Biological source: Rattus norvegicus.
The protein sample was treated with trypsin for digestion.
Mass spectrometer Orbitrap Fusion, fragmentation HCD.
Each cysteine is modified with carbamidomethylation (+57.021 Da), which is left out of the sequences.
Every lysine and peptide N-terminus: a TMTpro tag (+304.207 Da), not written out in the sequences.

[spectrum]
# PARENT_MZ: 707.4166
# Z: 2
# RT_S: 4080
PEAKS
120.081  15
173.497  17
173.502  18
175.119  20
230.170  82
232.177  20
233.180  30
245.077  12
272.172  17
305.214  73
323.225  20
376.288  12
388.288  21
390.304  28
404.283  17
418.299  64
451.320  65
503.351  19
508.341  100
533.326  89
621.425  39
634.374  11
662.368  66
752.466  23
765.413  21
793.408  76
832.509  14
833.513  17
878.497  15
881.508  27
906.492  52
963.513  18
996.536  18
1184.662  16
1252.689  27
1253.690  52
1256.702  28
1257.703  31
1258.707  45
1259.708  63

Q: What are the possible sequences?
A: LDEMLGK
Match confidence: 99%

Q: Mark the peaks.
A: {"245.077": "int(DE)", "305.214": "whole tag", "390.304": "a1", "418.299": "b1", "451.320": "y1", "508.341": "y2", "533.326": "b2", "621.425": "y3", "634.374": "a3", "662.368": "b3", "752.466": "y4", "765.413": "a4", "793.408": "b4", "878.497": "a5", "881.508": "y5", "906.492": "b5", "963.513": "b6", "996.536": "y6"}

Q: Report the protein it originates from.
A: Small integral membrane protein 12 (Smim12, D4ACP2), residues 58 to 64.

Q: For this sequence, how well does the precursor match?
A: Theoretical m/z 707.4170; mass error -0.6 ppm.

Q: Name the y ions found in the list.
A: y1, y2, y3, y4, y5 and y6.